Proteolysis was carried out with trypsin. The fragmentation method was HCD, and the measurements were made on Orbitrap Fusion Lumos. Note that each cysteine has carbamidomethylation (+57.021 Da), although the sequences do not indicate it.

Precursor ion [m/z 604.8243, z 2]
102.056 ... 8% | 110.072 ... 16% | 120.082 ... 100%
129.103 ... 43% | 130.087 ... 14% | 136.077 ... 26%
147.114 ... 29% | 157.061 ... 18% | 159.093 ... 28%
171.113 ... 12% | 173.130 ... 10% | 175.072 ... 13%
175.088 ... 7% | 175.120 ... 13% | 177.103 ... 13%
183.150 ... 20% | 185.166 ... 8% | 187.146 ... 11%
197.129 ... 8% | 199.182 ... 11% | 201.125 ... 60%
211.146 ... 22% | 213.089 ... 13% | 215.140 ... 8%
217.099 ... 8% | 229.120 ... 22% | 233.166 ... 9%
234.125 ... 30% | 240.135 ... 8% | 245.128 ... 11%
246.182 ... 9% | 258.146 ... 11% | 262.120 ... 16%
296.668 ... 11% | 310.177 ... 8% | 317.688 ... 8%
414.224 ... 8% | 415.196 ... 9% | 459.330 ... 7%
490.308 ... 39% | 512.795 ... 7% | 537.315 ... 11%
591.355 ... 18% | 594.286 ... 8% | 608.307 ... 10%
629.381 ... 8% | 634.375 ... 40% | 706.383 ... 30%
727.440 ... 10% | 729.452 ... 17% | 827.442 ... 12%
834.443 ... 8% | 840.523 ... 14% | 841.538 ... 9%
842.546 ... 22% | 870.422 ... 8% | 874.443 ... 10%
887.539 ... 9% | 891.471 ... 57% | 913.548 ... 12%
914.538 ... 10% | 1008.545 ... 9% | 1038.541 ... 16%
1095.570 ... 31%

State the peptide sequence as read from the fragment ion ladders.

In neutral form, the 2+ precursor at m/z 604.8243 has a mass of 1207.634 Da.

y ladder from the C-terminus, baseline water + proton = 19.018:
y1 147.114: +128.096 = K
y2 246.182: +99.068 = V
y4 490.308: +244.126 = possibly F + P, or L/I + M
y5 591.355: +101.047 = T
y6 706.383: +115.028 = D
y7 834.443: +128.060 = Q
y8 891.471: +57.028 = G
y9 1038.541: +147.070 = F
Delta (MH+ - last y): 170.10 = possibly A + V, or G + L/I

Together the steps give <gap 170.10>FGQDT<gap 244.126>VK, with each open stretch written as its mass.

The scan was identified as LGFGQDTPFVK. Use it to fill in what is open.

170.10 Da is LG, whose residues add up to 170.106.
244.126 Da is PF, whose residues add up to 244.121.
The whole peptide comes to 1207.624 Da, against 1207.634 measured.

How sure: firm
Peak labels: 120.082 -> immonium F; 891.471 -> y8; 129.103 -> y1-H2O; 490.308 -> y4; 706.383 -> y6; 147.114 -> y1; 591.355 -> y5; 262.120 -> int. GFG; 1038.541 -> y9; 130.087 -> y1-NH3; 171.113 -> b2; 874.443 -> y8-NH3; 246.182 -> y2; 834.443 -> y7